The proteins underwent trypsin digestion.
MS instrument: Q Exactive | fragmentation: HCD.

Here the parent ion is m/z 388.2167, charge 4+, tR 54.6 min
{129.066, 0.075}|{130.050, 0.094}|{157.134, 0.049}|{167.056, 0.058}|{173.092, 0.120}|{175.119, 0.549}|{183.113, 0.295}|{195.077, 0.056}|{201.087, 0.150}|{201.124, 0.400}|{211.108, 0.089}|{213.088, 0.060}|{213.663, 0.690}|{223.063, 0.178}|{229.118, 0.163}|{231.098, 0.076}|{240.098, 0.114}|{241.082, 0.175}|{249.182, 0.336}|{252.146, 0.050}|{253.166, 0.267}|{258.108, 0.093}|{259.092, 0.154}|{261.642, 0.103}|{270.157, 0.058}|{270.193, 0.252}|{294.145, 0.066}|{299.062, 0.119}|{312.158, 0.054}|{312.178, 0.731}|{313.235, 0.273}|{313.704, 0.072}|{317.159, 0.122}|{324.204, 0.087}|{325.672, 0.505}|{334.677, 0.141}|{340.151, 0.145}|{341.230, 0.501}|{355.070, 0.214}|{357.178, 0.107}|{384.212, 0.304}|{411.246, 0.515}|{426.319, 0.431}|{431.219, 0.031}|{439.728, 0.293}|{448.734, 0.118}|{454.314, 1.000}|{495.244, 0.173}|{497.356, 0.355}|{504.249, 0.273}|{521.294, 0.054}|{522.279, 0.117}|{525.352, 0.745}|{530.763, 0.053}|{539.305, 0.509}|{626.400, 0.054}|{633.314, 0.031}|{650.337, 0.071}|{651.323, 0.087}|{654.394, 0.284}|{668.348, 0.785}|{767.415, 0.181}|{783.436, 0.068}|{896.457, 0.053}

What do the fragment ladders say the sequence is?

The uncharged mass of the precursor at m/z 388.2167 (4+) is 1548.838 Da.

From the C-terminus, the y series, with water plus one proton (19.018) as its origin:
y1 175.119: +156.101 = R
y2 312.178: +137.059 = H
y3 411.246: +99.068 = V
y4 539.305: +128.059 = Q
y5 668.348: +129.043 = E
y6 767.415: +99.067 = V
y7 896.457: +129.042 = E
Intact peptide (MH+) less the final y ion: 653.39 = an open gap

b series, read from the N-terminus, starting from a proton (1.007):
b2 270.193: +269.186 = a gap consistent with L/I + R
b3 341.230: +71.037 = A
b4 454.314: +113.084 = L/I
b5 525.352: +71.038 = A
b6 654.394: +129.042 = E
b7 783.436: +129.042 = E

Putting the steps together: {269.186}ALAEEVEQVHR. This is not a full sequence. I and L are not distinguished.

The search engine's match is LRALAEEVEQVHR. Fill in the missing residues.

LR accounts for the 269.186 gap (calc. 269.185).
The whole peptide comes to 1548.837 Da, against 1548.838 measured.

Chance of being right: 99%
Assigned peaks: internal AE-CO = 173.092, y(1)+ = 175.119, internal AE = 201.087, internal EV-CO = 201.124, internal EV-H2O = 211.108, internal EV = 229.118, internal EE-CO = 231.098, internal EQ-H2O = 240.098, internal EE-H2O = 241.082, b(2)-NH3+ = 253.166, internal EQ = 258.108, internal EE = 259.092, y(4)-NH3++ = 261.642, y(4)++ = 270.157, b(2)+ = 270.193, y(2)+ = 312.178, a(3)+ = 313.235, b(3)-NH3+ = 324.204, y(5)-H2O++ = 325.672, y(5)++ = 334.677, b(3)+ = 341.230, internal VEQ = 357.178, y(6)++ = 384.212, y(3)+ = 411.246, a(4)+ = 426.319, y(7)-H2O++ = 439.728, y(7)++ = 448.734, b(4)+ = 454.314, a(5)+ = 497.356, y(8)-H2O++ = 504.249, y(4)-H2O+ = 521.294, y(4)-NH3+ = 522.279, b(5)+ = 525.352, y(4)+ = 539.305, a(6)+ = 626.400, y(5)-H2O+ = 650.337, y(5)-NH3+ = 651.323, b(6)+ = 654.394, y(5)+ = 668.348, y(6)+ = 767.415, b(7)+ = 783.436, y(7)+ = 896.457